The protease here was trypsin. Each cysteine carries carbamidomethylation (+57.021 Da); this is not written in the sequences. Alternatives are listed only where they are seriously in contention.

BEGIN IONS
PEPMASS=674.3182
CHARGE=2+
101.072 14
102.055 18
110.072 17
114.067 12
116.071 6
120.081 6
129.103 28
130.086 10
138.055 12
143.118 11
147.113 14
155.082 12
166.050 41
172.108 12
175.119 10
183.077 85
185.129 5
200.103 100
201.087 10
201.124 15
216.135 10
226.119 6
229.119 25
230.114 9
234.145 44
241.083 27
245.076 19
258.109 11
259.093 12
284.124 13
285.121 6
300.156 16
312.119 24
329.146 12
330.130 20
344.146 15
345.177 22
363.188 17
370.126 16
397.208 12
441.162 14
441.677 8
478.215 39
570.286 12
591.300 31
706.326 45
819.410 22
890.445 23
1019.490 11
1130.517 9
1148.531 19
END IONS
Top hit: AQEEAIDIDESK, confident, 99%
Modified residues: none; Theoretical neutral mass: 1346.6202 Da; Mass error: +1.3 ppm; Share of listed intensity explained: 80%; Bond coverage: 10 of 11; Neutral mass: 1346.622 Da; Order taken from the database: A1-Q2
Assigned peaks:
* 147.113 = y1
* 234.145 = y2
* 363.188 = y3
* 478.215 = y4
* 591.300 = y5
* 706.326 = y6
* 819.410 = y7
* 890.445 = y8
* 1019.490 = y9
* 1148.531 = y10
* 200.103 = b2
* 329.146 = b3
* 129.103 = y1-H2O
* 130.086 = y1-NH3
* 216.135 = y2-H2O
* 345.177 = y3-H2O
* 1130.517 = y10-H2O
* 183.077 = b2-NH3
* 312.119 = b3-NH3
* 441.162 = b4-NH3
* 172.108 = a2
* 185.129 = int. AI
* 201.087 = int. EA
* 201.124 = int. ID-CO
* 229.119 = int. ID
* 230.114 = int. QE-CO
* 241.083 = int. EE-H2O
* 245.076 = int. DE
* 258.109 = int. QE
* 259.093 = int. EE
* 300.156 = int. AID
* 330.130 = int. EEA
* 344.146 = int. DID
* 101.072 = immonium Q
* 102.055 = immonium E